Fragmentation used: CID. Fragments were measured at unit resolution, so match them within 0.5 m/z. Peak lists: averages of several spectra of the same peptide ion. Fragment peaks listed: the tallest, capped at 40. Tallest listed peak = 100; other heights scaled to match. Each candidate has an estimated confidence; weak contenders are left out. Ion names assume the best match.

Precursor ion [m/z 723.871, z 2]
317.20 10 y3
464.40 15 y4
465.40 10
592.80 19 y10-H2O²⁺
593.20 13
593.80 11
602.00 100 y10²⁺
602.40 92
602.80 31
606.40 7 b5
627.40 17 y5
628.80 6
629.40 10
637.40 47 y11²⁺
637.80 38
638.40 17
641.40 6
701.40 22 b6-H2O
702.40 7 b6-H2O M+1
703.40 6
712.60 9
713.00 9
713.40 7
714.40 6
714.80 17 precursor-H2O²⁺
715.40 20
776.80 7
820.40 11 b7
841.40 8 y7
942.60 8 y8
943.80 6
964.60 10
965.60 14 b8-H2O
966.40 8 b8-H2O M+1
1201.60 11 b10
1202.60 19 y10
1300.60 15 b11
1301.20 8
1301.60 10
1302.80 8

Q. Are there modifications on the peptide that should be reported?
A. Yes, the peptide bears acetylation on the N-terminus.

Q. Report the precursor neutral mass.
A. Evaluating 2 × (m/z − 1.00728) gives 1445.727 Da.

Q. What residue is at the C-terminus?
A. Lysine, K.

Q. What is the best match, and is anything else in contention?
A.
  [+42.0106]-MAPYTLTYFAVK | 99%

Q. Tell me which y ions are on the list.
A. y3, y4, y5, y7, y8, y10 and y11.

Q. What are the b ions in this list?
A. b5, b7, b10 and b11.